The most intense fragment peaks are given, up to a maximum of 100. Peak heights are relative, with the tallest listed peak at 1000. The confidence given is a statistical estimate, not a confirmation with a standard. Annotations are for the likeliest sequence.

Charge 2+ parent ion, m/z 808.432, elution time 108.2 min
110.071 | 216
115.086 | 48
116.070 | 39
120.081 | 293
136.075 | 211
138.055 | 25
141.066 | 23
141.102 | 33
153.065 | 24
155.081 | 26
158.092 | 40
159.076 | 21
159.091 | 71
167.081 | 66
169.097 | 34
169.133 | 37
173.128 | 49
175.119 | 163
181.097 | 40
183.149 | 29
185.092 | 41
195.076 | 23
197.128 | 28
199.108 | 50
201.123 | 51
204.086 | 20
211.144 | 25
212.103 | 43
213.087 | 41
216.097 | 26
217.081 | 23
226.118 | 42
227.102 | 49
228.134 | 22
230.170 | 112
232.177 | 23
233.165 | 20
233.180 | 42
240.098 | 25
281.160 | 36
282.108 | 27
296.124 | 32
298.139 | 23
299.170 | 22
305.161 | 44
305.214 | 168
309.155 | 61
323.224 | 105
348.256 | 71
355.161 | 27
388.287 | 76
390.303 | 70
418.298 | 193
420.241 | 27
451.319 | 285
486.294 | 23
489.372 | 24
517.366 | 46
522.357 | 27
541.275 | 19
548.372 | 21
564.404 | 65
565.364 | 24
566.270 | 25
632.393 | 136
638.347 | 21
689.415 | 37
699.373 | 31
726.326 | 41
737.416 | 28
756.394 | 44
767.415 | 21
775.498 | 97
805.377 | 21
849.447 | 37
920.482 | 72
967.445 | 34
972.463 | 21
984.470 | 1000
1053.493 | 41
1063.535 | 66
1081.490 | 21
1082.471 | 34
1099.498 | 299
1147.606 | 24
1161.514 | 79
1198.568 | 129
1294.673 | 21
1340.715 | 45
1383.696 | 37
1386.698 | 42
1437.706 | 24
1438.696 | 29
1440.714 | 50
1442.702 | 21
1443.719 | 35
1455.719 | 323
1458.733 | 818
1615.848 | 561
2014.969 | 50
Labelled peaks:
* 175.119 = y1
* 767.415 = y6
* 984.470 = y8
* 1099.498 = y9
* 1198.568 = y10
* 418.298 = b1
* 517.366 = b2
* 632.393 = b3
* 689.415 = b4
* 849.447 = b5
* 920.482 = b6
* 1147.606 = b8
* 1294.673 = b9
* 158.092 = y1-NH3
* 305.161 = y2-NH3
* 566.270 = y4-NH3
* 967.445 = y8-NH3
* 1082.471 = y9-NH3
* 390.303 = a1
* 489.372 = a2
* 1615.848 = parent
* 299.170 = internal-ALN
* 120.081 = imm F
* 305.214 = tag ion
Best match: [TMTpro]-LVN[Deamidated]GC[Carbamidomethyl]ALNFFR
Match confidence: 0.99
Chemical formula: C67[13C]7H115N17[15N]2O19S | Calculated monoisotopic mass: 1614.8513 Da | Protein: NADH dehydrogenase [ubiquinone] 1 alpha subcomplex subunit 8 (Ndufa8, F7EXQ7) | Location: 113-123 | Taxon: Rattus norvegicus | Measured neutral mass: 1614.849 Da | Residues whose order the peaks leave open: L7-N8

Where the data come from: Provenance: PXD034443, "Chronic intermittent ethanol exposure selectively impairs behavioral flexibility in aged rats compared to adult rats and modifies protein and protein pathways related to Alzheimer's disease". Sampled organism(s): Rattus norvegicus. Recorded for this sample: material: hippocampus; time: aged (70 weeks old at start); extract: phosphopeptide enrichment; tmt mix: ethanol gavage and water gavage rats; fraction: 4. The protease used was trypsin. Instrument for these spectra: Q Exactive HF.